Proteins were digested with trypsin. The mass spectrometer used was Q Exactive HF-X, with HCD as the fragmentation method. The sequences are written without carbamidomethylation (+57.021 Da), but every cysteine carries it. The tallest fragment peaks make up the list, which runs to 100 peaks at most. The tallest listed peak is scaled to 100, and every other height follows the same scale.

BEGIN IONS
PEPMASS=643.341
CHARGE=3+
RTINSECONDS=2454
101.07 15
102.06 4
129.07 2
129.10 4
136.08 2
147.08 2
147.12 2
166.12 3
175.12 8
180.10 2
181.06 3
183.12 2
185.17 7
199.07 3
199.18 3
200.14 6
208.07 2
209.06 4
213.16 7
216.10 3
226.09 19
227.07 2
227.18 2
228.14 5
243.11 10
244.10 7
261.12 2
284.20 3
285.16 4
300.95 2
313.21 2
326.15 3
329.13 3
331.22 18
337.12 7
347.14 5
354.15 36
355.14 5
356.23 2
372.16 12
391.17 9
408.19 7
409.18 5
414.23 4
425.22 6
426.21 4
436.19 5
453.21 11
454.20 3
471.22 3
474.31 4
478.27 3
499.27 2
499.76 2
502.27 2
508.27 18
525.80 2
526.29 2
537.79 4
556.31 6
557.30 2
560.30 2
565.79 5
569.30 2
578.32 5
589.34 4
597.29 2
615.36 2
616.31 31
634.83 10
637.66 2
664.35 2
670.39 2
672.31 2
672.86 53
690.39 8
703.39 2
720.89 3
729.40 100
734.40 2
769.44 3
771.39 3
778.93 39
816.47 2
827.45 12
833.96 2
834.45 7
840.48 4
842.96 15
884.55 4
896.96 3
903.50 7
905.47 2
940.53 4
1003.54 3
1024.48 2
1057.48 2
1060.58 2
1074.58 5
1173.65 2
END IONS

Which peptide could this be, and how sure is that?
* ENQVLITDQVVENDRR 99%

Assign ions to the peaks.
729.40 [y12++], 672.86 [y11++], 778.93 [y13++], 354.15 [b3-H2O], 616.31 [y10++], 226.09 [b2-H2O], 508.27 [y8++], 331.22 [y2], 101.07 [Imm-Q], 842.96 [y14++], 372.16 [b3], 453.21 [b4-H2O], 243.11 [int(NQ)], 175.12 [y1], 834.45 [y14-NH3++], 244.10 [b2], 200.14 [int(QV-CO)], 565.79 [y9++], 228.14 [int(QV)], 102.06 [a1], 454.20 [b4-NH3], 166.12 [y2++], 199.18 [int(LI-CO)], 471.22 [b4], 216.10 [a2], 771.39 [y6-NH3], 227.18 [int(LI)], 664.35 [y11-NH3++], 637.66 [precursor-NH3+++], 499.76 [y8-NH3++], 227.07 [b2-NH3], 672.31 [y5-NH3], 313.21 [y2-H2O], 560.30 [y4], 499.27 [y8-H2O++], 833.96 [y14-H2O++]
Probably mixed in: VLAYAYKPFSK/2 at m/z 643.87, with 147.12 [y1], 213.16 [b2], 284.20 [b3], 478.27 [y4], 769.44 [y6], 840.48 [y7], 1003.54 [y8], 1074.58 [y9]